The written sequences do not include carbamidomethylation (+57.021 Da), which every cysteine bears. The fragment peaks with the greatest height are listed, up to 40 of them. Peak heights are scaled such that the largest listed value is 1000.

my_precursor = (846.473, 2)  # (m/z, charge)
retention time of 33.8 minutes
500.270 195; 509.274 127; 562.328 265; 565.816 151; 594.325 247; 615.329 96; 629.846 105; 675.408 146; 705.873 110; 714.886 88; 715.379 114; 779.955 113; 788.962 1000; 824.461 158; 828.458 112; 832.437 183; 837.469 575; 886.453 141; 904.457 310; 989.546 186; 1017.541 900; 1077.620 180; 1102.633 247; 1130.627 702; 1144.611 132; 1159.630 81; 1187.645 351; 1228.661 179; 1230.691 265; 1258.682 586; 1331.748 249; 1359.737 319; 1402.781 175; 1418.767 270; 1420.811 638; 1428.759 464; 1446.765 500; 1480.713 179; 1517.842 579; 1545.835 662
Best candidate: DRPFVTSTIIGATSVK, secure, 99%
Share of listed intensity explained: 87%; Cleavages seen: 11 of 15; Observed mass: 1690.931 Da
Assigned peaks: 562.328 is y6, 675.408 is y7, 1077.620 is y11, 1420.811 is y14, 788.962 is y15++, 615.329 is b5, 904.457 is b8, 1017.541 is b9, 509.274 is b9++, 1130.627 is b10, 565.816 is b10++, 1187.645 is b11, 594.325 is b11++, 1258.682 is b12, 629.846 is b12++, 1359.737 is b13, 1446.765 is b14, 1545.835 is b15, 779.955 is y15-H2O++, 886.453 is b8-H2O, 500.270 is b9-H2O++, 1428.759 is b14-H2O, 714.886 is b14-H2O++, 715.379 is b14-NH3++, 989.546 is a9, 1102.633 is a10, 1230.691 is a12, 1418.767 is a14, 1517.842 is a15, 837.469 is precursor-H2O++

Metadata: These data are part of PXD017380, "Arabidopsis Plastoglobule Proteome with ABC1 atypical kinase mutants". Sample organism: Arabidopsis thaliana. Thylakoids pelleted from leaf homogenate; plastoglobules released by sonication and floated on sucrose, lyophilized; SDS-PAGE, lanes cut into 7 or 9 slices, in-gel trypsin digestion; label-free nano-LC-MS/MS on Q Exactive. Sample conditions: strain: Col-0; time: 2.5 weeks growth; medium: soil, 16 hour photoperiod. Proteolysis: trypsin. Measurements were performed with Q Exactive as the instrument.